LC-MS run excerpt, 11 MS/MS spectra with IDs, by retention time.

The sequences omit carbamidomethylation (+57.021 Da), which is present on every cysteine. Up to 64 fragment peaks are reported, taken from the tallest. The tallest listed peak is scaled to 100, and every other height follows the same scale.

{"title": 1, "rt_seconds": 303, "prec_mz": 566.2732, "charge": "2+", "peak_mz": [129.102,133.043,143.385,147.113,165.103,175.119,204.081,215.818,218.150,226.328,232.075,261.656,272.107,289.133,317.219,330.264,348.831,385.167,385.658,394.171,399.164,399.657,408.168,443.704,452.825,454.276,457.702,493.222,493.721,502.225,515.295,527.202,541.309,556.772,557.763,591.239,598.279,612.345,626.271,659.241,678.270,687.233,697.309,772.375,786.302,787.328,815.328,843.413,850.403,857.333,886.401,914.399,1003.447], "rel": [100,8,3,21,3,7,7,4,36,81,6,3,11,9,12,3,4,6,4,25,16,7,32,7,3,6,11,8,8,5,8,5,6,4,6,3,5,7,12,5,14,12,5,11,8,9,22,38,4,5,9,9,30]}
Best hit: KCACASHVAK (0.99)
Modified residues: only the fixed ones; Elemental formula: C45H78N16O14S2; Error: -0.6 ppm; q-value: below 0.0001; Precursor neutral mass: 1130.532 Da; Order not fixed by the main ion series: none
Annotated peaks: 129.102 y1-18 | 133.043 C(cam) immonium | 147.113 y1 | 204.081 int CA-28 | 218.150 y2 | 232.075 int CA | 272.107 b2-17 | 289.133 b2 | 317.219 y3 | 399.164 b7-18^2 | 399.657 b7-17^2 | 408.168 b7^2 | 454.276 y4 | 457.702 b8^2 | 493.222 b9^2 | 493.721 b9^2 13C | 502.225 y9^2 | 541.309 y5 | 557.763 p-17^2 | 591.239 b5 | 612.345 y6 | 678.270 b6 | 772.375 y7 | 815.328 b7 | 843.413 y8 | 886.401 a8 | 914.399 b8 | 1003.447 y9

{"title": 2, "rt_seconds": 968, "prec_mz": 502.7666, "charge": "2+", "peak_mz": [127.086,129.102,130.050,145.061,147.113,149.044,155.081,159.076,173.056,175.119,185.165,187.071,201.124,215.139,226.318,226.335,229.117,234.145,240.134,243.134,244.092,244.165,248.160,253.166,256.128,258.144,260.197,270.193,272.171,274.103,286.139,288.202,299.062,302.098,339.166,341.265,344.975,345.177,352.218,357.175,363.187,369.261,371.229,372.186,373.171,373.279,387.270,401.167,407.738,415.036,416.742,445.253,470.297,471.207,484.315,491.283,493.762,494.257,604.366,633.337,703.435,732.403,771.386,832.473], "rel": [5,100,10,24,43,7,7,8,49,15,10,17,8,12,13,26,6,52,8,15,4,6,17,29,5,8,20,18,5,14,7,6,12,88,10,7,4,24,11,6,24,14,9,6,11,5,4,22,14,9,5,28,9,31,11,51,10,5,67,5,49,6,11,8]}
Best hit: DGEVIKESK (0.99)
Modified residues: none; Elemental formula: C42H73N11O17; Error: +0.1 ppm; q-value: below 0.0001; Precursor neutral mass: 1003.519 Da; Order not fixed by the main ion series: none
Annotated peaks: 129.102 y1-18 | 145.061 a2 | 147.113 y1 | 159.076 int GE-28 | 173.056 b2 | 187.071 int GE | 201.124 int EV-28 | 229.117 int EV | 234.145 y2 | 240.134 int KE-18 | 258.144 int KE | 274.103 a3 | 286.139 int GEV | 302.098 b3 | 345.177 y3-18 | 352.218 y6^2 | 363.187 y3 | 371.229 int IKE | 373.171 a4 | 401.167 b4 | 407.738 y7-18^2 | 416.742 y7^2 | 445.253 y8^2 | 470.297 int EVIK | 491.283 y4 | 493.762 p-18^2 | 494.257 p-17^2 | 604.366 y5 | 703.435 y6 | 771.386 b7 | 832.473 y7

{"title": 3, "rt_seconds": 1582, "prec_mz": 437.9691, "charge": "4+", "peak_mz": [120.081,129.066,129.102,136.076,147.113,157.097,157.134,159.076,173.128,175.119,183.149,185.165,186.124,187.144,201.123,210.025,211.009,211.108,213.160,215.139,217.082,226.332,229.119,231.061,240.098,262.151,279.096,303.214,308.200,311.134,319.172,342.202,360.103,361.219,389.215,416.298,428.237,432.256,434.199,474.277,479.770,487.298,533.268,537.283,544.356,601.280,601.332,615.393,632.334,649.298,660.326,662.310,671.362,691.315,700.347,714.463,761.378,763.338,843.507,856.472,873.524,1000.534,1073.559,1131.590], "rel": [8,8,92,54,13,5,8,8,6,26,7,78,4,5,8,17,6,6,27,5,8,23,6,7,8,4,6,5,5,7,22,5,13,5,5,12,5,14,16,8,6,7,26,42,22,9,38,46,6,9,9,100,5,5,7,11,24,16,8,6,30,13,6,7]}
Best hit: YDEPLGKNDGSVNGKR (0.90)
Modified residues: none; Elemental formula: C73H117N23O27; Error: -0.9 ppm; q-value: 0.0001; Precursor neutral mass: 1747.847 Da; Order not fixed by the main ion series: Y1-D2, P4-L5, G6-V12, N13-G14
Annotated peaks: 136.076 Y immonium | 175.119 y1 | 279.096 b2 | 303.214 y2 | 474.277 y4 | 671.362 y13^2 | 1131.590 y11
Probable co-eluting peptide: LKDDEVAQLRK, 3+, precursor 438.92. Ions: 147.113 y1 | 416.298 y3 | 544.356 y4 | 601.280 b5 | 615.393 y5 | 700.347 b6 | 714.463 y6 | 843.507 y7 | 1073.559 y9

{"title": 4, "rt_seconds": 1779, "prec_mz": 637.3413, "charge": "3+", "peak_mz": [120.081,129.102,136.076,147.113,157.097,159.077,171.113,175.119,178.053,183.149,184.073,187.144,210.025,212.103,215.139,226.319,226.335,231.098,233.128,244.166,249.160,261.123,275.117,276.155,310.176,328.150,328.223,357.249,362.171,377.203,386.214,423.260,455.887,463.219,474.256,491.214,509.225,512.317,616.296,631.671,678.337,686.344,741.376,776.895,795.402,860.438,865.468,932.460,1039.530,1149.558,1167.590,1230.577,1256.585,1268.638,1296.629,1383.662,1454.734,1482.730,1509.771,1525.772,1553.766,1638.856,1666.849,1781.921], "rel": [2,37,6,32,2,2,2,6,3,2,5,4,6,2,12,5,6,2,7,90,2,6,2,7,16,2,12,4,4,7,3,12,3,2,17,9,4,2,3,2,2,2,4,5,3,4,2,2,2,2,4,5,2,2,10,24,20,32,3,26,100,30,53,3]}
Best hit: ASARPRPESSQESVALPK (0.99)
Modified residues: none; Elemental formula: C80H136N26O28; Error: +0.2 ppm; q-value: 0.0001; Precursor neutral mass: 1909.002 Da; Order not fixed by the main ion series: A1-S2, A3-R4, P5-E8
Annotated peaks: 129.102 y1-18 | 147.113 y1 | 159.077 b2 | 171.113 int VA | 212.103 b3-18 | 244.166 y2 | 357.249 y3 | 386.214 b4 | 631.671 p-17^3 | 865.468 b8 | 1039.530 b10 | 1167.590 b11 | 1268.638 a12 | 1296.629 b12 | 1383.662 b13 | 1454.734 a14 | 1482.730 b14 | 1525.772 a15 | 1553.766 b15 | 1638.856 a16 | 1666.849 b16

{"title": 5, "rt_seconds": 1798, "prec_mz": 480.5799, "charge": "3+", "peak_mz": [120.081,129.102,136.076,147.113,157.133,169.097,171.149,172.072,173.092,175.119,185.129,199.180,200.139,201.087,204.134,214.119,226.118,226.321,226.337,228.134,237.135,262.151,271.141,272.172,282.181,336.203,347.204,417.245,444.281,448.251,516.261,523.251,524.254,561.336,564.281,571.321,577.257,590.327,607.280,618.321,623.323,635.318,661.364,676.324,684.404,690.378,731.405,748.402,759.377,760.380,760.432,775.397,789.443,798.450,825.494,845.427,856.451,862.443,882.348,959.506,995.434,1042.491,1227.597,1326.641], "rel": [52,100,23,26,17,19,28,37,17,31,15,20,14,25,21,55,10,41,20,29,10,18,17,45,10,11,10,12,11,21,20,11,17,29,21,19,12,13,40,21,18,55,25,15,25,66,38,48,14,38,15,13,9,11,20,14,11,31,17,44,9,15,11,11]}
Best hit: LLGNPGSEDREPR (0.90)
Modified residues: none; Elemental formula: C59H98N20O22; Error: +1.0 ppm; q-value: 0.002; Precursor neutral mass: 1438.718 Da; Order not fixed by the main ion series: G3-N4, P5-E11
Annotated peaks: 175.119 y1 | 199.180 a2 | 272.172 y2 | 607.280 y11^2 | 1042.491 y9 | 1326.641 y12

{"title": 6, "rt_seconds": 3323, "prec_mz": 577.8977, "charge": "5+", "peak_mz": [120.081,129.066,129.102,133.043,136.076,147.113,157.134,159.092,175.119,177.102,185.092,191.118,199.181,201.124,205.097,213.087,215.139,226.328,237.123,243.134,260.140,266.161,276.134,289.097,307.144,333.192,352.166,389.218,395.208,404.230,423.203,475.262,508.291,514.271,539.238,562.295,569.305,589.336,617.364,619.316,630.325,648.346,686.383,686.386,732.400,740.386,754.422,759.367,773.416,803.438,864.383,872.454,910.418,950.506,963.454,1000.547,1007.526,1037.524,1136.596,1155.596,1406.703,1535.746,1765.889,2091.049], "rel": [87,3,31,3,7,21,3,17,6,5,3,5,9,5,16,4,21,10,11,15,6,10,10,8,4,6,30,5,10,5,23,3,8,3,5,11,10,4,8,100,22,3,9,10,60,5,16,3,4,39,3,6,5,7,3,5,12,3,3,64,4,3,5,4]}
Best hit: IETWHKPDLGTQENVHKLEPEAWK (0.99)
Modified residues: none; Elemental formula: C131H197N35O39; Error: +0.5 ppm; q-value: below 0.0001; Precursor neutral mass: 2884.452 Da; Order not fixed by the main ion series: I1-E2, T3-K6, P7-L9, G10-Q12, N14-V15, P20-E21
Annotated peaks: 129.102 y1-18 | 147.113 y1 | 159.092 W immonium | 215.139 a2 | 243.134 b2 | 333.192 y2 | 404.230 y3 | 569.305 y9^2 | 630.325 y5 | 740.386 y12^2 | 759.367 y6 | 872.454 y7 | 1000.547 y8 | 1037.524 y18-17^2 | 1406.703 b12 | 1535.746 b13 | 1765.889 y15 | 2091.049 y18
Probable co-eluting peptide: FGFAIGSQTAR, 2+, precursor 577.80. Ions: 175.119 y1 | 205.097 b2 | 352.166 b3 | 423.203 b4 | 475.262 y4 | 562.295 y5 | 619.316 y6 | 732.400 y7 | 803.438 y8 | 950.506 y9 | 1007.526 y10

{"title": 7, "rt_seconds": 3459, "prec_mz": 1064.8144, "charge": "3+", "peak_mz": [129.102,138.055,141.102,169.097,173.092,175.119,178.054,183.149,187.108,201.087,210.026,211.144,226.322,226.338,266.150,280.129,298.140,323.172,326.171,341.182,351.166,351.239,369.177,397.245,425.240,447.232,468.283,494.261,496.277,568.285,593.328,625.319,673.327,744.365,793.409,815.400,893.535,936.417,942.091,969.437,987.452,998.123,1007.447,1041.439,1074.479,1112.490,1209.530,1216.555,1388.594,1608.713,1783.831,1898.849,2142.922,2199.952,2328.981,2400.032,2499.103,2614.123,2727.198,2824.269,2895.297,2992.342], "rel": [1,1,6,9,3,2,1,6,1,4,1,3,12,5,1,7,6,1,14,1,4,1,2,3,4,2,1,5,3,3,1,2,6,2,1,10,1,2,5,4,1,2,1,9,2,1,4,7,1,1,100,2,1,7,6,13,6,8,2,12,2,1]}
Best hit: EAPAPLDVAEGEDDPRAGADAASGDAAPEASGGR (0.99)
Modified residues: none; Elemental formula: C129H202N40O55; Error: -0.8 ppm; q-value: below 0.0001; Precursor neutral mass: 3191.421 Da; Order not fixed by the main ion series: E1-A2, P15-D20, G24-D25, P28-E29, A30-G33
Annotated peaks: 141.102 int AP-28 | 169.097 int AP | 173.092 a2 | 175.119 y1 | 183.149 int PL-28 | 201.087 b2 | 211.144 int PL | 266.150 int PAP | 280.129 b3-18 | 298.140 b3 | 326.171 int PLD | 341.182 a4 | 351.166 b4-18 | 369.177 b4 | 425.240 int PLDV | 447.232 y5 | 494.261 int PAPLD | 496.277 int PLDVA | 568.285 int PRAGAD | 593.328 int PAPLDV | 625.319 int PLDVAE | 673.327 y7 | 744.365 y8 | 793.409 b8 | 815.400 y9 | 969.437 y11-18 | 987.452 y11 | 998.123 y32^3 | 1007.447 y22^2 | 1074.479 y12 | 1216.555 y14 | 1783.831 y20 | 1898.849 y21 | 2142.922 y23 | 2199.952 y24 | 2328.981 y25 | 2400.032 y26 | 2499.103 y27 | 2614.123 y28 | 2727.198 y29 | 2824.269 y30 | 2895.297 y31 | 2992.342 y32

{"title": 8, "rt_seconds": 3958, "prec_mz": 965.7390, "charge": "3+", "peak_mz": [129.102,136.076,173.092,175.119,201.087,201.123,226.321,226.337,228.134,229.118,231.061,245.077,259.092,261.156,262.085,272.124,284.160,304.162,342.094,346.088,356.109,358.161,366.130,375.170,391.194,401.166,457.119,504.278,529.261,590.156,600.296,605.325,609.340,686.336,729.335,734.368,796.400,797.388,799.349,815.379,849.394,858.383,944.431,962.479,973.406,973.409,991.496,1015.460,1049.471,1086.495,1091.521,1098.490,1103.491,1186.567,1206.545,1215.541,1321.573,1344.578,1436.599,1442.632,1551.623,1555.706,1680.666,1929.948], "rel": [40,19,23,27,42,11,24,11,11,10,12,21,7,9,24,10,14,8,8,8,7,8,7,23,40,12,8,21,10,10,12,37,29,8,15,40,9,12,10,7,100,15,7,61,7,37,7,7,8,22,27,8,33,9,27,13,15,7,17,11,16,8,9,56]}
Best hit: AEAEKAEEDLEEDDDDELDETLSER (0.99)
Modified residues: none; Elemental formula: C115H179N29O58; Error: +0.1 ppm; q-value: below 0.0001; Precursor neutral mass: 2894.195 Da; Order not fixed by the main ion series: A1-E2
Annotated peaks: 173.092 a2 | 175.119 y1 | 201.087 b2 | 201.123 int LS | 229.118 int DL | 231.061 int DD | 245.077 int ED | 259.092 int EE | 272.124 b3 | 304.162 y2 | 346.088 int DDD | 358.161 int EDL | 391.194 y3 | 401.166 b4 | 504.278 y4 | 529.261 b5 | 600.296 b6 | 605.325 y5 | 729.335 b7 | 734.368 y6 | 849.394 y7 | 858.383 b8 | 962.479 y8 | 973.409 b9 | 1086.495 b10 | 1091.521 y9 | 1206.545 y10 | 1215.541 b11 | 1321.573 y11 | 1344.578 b12 | 1436.599 y12 | 1551.623 y13 | 1680.666 y14

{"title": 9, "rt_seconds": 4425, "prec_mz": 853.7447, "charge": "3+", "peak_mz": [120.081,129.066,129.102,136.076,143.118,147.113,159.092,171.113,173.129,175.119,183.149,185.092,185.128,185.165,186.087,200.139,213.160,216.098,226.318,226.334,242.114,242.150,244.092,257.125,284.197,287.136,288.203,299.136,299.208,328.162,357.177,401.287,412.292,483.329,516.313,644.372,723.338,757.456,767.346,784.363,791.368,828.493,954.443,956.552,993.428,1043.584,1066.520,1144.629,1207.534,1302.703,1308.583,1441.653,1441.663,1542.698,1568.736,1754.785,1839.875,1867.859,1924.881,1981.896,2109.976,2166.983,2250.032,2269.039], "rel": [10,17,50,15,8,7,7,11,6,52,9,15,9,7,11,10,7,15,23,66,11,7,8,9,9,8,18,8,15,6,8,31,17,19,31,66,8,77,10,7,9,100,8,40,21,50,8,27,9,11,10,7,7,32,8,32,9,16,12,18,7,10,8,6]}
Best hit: GAQATPIQHSFLTDVSDVQEMER (0.90)
Modified residues: none; Elemental formula: C108H171N31O39S; Error: +2.0 ppm; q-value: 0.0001; Precursor neutral mass: 2558.212 Da; Order not fixed by the main ion series: G1-A2, T5-S10, F11-L12, D14-V15, S16-D17, V18-E22
Annotated peaks: 120.081 F immonium | 129.066 b2 | 175.119 y1 | 257.125 b3 | 287.136 y2-17 | 328.162 b4 | 791.368 y6 | 993.428 y8 | 1207.534 y10 | 1308.583 y11 | 1568.736 y13
Probable co-eluting peptide: KAVLASMDNENMHTPDIGGQGTTSQAIQDIIR, 4+, precursor 853.67. Ions: 200.139 b2 | 288.203 y2 | 299.208 b3 | 401.287 y3 | 412.292 b4 | 483.329 b5 | 516.313 y4 | 644.372 y5 | 757.456 y6 | 828.493 y7 | 956.552 y8 | 1043.584 y9 | 1144.629 y10 | 1302.703 y12 | 1441.663 b13 | 1542.698 b14 | 1754.785 b16 | 1867.859 b17 | 1924.881 b18 | 2109.976 b20 | 2166.983 b21

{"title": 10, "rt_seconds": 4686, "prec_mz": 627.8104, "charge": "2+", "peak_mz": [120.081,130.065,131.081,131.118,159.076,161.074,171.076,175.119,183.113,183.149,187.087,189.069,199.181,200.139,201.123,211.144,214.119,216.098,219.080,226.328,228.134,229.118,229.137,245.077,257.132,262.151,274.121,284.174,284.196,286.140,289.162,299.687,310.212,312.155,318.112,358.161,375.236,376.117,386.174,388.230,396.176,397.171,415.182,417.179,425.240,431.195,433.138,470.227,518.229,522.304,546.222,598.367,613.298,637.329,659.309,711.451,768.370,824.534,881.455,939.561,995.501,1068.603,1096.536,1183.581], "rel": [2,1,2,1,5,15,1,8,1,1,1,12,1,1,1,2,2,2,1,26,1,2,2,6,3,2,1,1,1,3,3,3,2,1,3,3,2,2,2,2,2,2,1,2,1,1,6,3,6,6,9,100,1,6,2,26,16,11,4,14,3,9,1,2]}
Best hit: TGTNLMDFLSR (0.99)
Modified residues: none; Elemental formula: C53H87N15O18S; Error: -0.9 ppm; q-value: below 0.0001; Precursor neutral mass: 1253.606 Da; Order not fixed by the main ion series: T1-G2
Annotated peaks: 120.081 F immonium | 131.081 a2 | 159.076 b2 | 175.119 y1 | 262.151 y2 | 375.236 y3 | 470.227 b5-17 | 522.304 y4 | 637.329 y5 | 768.370 y6 | 881.455 y7 | 995.501 y8 | 1096.536 y9

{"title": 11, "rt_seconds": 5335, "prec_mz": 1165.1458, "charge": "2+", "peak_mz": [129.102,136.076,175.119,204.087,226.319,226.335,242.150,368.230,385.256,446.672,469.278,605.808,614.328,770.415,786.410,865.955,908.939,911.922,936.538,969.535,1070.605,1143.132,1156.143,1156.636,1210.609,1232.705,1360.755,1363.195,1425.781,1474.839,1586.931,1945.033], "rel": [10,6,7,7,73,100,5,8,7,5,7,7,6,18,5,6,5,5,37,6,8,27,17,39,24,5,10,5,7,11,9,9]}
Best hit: IGTADRELIQTSALNFLTPLR (0.90)
Modified residues: none; Elemental formula: C103H173N29O32; Error: -1.3 ppm; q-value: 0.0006; Precursor neutral mass: 2328.277 Da; Order not fixed by the main ion series: I1-D5, T11-F16, L17-T18, P19-L20
Annotated peaks: 175.119 y1 | 368.230 y3-17 | 385.256 y3 | 469.278 y4-17 | 614.328 b6 | 865.955 b16^2 | 936.538 y16^2 | 969.535 b9 | 1156.143 p-18^2 | 1156.636 p-17^2 | 1232.705 y11 | 1360.755 y12 | 1586.931 y14 | 1945.033 b18

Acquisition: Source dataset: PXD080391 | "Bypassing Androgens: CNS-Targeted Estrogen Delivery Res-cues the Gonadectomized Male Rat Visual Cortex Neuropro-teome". Sample species: Rattus norvegicus. The peptides result from digestion with trypsin. Data were collected on Orbitrap Exploris 480.